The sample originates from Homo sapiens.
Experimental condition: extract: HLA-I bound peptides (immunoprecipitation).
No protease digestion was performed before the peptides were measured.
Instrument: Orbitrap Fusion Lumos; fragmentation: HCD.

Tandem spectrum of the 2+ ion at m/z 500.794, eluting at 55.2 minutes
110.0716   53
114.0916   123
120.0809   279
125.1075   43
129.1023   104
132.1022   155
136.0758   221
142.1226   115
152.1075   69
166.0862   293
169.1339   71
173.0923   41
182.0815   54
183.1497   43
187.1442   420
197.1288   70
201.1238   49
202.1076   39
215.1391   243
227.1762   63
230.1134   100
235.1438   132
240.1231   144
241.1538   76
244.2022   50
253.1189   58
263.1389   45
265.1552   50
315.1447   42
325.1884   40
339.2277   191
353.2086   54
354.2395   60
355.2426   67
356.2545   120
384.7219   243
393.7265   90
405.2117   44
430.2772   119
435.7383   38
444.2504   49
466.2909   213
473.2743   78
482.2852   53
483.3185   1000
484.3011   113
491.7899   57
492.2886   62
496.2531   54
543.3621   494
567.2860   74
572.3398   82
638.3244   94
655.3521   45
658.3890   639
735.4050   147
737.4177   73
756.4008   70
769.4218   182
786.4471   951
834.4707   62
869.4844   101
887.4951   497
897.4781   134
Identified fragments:
114.0916 y(1)-H2O
132.1022 y(1)
187.1442 a(2)
197.1288 b(2)-H2O
215.1391 b(2)
230.1134 int(TQ)
325.1884 b(3)-H2O
384.7219 y(7)-H2O 2+
393.7265 y(7) 2+
430.2772 y(4)
435.7383 y(8)-NH3 2+
444.2504 y(8) 2+
491.7899 parent-H2O 2+
492.2886 parent-H2O 2+ 13C
543.3621 y(5)
658.3890 y(6)
769.4218 y(7)-NH3
786.4471 y(7)
869.4844 b(8)
887.4951 y(8)
Putative peptide: LTQDIRAAL (near certain, 99%)
Chemical formula: C43H77N13O14
Calculated monoisotopic mass: 999.5713 Da
Backbone bonds with an ion: 6 of 8
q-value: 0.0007
Neutral mass: 999.573 Da
Residues whose order the peaks leave open: R6-A8